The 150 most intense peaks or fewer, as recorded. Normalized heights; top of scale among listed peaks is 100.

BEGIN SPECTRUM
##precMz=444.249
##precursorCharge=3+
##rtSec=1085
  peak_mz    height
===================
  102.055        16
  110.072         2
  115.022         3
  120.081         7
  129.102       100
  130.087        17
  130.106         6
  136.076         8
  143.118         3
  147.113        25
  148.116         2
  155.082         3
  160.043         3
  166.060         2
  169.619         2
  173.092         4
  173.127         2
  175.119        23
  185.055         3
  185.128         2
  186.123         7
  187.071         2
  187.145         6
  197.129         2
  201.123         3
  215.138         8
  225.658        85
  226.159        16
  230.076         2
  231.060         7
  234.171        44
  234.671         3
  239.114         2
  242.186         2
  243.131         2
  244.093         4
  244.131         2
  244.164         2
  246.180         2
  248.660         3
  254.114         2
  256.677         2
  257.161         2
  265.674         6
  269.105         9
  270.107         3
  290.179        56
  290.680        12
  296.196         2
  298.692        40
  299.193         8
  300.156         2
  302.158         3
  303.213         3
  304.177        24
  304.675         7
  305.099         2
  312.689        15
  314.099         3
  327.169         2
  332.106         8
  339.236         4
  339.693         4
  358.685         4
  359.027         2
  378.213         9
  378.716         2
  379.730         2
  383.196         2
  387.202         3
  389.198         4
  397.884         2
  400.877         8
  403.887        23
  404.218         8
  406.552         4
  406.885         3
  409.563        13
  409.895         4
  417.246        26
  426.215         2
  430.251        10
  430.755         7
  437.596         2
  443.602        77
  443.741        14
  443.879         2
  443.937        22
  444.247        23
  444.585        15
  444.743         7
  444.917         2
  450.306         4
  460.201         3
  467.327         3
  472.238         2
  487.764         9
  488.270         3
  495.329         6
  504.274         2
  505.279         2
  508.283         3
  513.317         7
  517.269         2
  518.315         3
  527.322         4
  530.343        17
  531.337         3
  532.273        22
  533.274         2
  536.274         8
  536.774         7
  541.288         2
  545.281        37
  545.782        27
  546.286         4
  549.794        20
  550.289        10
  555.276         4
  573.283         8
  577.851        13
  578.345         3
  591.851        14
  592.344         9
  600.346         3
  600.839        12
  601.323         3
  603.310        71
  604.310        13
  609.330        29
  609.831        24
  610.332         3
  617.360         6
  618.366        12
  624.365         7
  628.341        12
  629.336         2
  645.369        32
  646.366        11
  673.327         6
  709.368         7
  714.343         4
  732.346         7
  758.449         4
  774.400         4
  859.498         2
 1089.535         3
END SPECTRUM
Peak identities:
m/z 129.102: y1-H2O
m/z 130.087: y1-NH3
m/z 130.106: y1-H2O 13C
m/z 147.113: y1
m/z 148.116: y1 13C
m/z 242.186: b2
m/z 257.161: y4-NH3(2+)
m/z 265.674: y4(2+)
m/z 303.213: y2
m/z 314.099: int. DDT-H2O
m/z 332.106: int. DDT
m/z 379.730: y6(2+)
m/z 406.552: y10(3+)
m/z 406.885: y10(3+) 13C
m/z 430.251: y7(2+)
m/z 430.755: y7(2+) 13C
m/z 444.247: p(3+)
m/z 444.585: p(3+) 13C
m/z 444.917: p(3+) 13C2
m/z 460.201: int. KDDT
m/z 472.238: b4
m/z 487.764: y8(2+)
m/z 488.270: y8(2+) 13C
m/z 513.317: y4-NH3
m/z 530.343: y4
m/z 536.274: y9-H2O(2+)
m/z 536.774: y9-H2O(2+) 13C
m/z 545.281: y9(2+)
m/z 545.782: y9(2+) 13C
m/z 546.286: y9(2+) 13C2
m/z 555.276: b5-H2O
m/z 573.283: b5
m/z 609.330: y10(2+)
m/z 609.831: y10(2+) 13C
m/z 610.332: y10(2+) 13C2
m/z 628.341: y5-NH3
m/z 645.369: y5
m/z 758.449: y6
m/z 859.498: y7
m/z 1089.535: y9
Sequence: LKDDTLDNLRK (prob. 0.99)
Mods: none | Elemental formula: C56H99N17O20 | Share of listed intensity explained: 32% | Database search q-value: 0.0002 | From protein: Uncharacterized protein (PSYICH_LOCUS9930, A0A9P0CXQ2) | Residues: 39-49 | Taxon: Psylliodes chrysocephalus

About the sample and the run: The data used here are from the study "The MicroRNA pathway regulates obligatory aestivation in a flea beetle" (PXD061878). The material is from Psylliodes chrysocephalus. The digestion used trypsin. Spectra were acquired by HCD fragmentation; the instrument was Q Exactive.